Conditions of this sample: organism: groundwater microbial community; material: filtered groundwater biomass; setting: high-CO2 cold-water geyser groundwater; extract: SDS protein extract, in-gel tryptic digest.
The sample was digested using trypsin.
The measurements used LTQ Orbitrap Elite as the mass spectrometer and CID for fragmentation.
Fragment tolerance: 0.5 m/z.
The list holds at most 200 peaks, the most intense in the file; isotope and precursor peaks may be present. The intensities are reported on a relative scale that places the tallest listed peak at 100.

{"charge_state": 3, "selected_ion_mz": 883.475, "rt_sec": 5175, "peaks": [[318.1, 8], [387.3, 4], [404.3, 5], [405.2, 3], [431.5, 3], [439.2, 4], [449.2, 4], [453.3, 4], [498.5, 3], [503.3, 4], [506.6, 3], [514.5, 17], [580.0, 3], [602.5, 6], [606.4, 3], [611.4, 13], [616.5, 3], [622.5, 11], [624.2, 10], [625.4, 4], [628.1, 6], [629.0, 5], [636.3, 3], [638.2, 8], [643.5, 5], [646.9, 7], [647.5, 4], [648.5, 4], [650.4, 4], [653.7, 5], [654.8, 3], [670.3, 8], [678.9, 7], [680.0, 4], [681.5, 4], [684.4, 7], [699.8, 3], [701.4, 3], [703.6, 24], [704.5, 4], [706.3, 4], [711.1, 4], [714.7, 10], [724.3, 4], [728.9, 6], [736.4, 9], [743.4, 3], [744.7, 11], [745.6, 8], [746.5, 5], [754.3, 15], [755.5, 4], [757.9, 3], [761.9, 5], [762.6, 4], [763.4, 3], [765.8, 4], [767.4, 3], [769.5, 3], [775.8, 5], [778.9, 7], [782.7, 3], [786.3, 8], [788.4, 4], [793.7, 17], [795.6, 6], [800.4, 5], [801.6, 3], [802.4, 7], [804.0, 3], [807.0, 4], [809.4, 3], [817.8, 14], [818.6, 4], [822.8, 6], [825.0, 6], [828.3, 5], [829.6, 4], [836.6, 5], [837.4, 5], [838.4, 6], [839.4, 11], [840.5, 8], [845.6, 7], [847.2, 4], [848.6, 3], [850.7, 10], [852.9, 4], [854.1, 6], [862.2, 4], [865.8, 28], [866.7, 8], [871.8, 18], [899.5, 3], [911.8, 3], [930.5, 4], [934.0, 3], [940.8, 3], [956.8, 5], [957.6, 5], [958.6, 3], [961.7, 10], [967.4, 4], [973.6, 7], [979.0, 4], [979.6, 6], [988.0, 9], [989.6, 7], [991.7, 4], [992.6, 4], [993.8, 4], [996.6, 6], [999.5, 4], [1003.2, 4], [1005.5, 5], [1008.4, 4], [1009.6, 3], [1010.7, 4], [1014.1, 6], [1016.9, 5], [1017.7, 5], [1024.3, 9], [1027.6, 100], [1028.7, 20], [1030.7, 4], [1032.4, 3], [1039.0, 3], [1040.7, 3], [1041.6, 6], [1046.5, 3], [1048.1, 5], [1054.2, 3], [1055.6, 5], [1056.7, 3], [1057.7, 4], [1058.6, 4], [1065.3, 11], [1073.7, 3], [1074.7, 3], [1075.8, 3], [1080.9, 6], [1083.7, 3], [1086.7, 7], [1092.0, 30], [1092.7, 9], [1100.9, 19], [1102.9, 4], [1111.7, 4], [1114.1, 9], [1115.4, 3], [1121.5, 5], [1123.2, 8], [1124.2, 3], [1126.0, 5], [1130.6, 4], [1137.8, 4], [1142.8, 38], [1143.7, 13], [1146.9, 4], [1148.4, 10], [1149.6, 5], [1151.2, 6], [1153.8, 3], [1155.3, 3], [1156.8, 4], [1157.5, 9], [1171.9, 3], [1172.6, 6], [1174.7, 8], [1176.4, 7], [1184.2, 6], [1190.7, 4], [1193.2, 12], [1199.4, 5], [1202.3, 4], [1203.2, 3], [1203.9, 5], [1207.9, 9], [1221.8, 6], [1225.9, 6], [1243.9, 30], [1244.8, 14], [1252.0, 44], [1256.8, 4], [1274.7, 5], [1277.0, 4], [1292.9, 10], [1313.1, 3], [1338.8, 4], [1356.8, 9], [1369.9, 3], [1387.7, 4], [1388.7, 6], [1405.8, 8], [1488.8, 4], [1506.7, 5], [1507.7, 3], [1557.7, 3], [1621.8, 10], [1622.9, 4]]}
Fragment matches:
| m/z | ion |
|---|---|
| 404.3 | y(4) |
| 616.5 | y(6) |
| 703.6 | y(7) |
| 817.8 | y(8) |
| 1027.6 | y(10) |
| 514.5 | y(10)++ |
| 1142.8 | y(11) |
| 1243.9 | y(12) |
| 622.5 | y(12)++ |
| 1356.8 | y(13) |
| 714.7 | y(14)++ |
| 1100.9 | y(21)++ |
| 1157.5 | y(22)++ |
| 1207.9 | y(23)++ |
| 979.6 | b(9) |
| 1221.8 | b(11) |
| 1292.9 | b(12) |
| 1405.8 | b(13) |
| 754.3 | b(14)++ |
| 1621.8 | b(15) |
| 1123.2 | b(21)++ |
| 1252.0 | b(24)++ |
| 670.3 | y(13)-H2O++ |
| 1092.0 | y(21)-H2O++ |
| 1148.4 | y(22)-H2O++ |
| 961.7 | b(9)-H2O |
| 1193.2 | b(23)-H2O++ |
| 704.5 | y(7) iso1 |
| 818.6 | y(8) iso1 |
| 1028.7 | y(10) iso1 |
| 1143.7 | y(11) iso1 |
| 1244.8 | y(12) iso1 |
| 1622.9 | b(15) iso1 |
Candidates, best first:
- SFTISSNEILEALTDPLNSIVSAVK	secure, 99%
Elemental formula: C117H194N28O41 | Matched intensity: 38% | Backbone bonds with an ion: 14 of 24 | Neutral mass: 2647.403 Da | Residues whose order the peaks leave open: S1-F2, S5-I9, L10-E11, P16-L17, I20-V21, S22-V24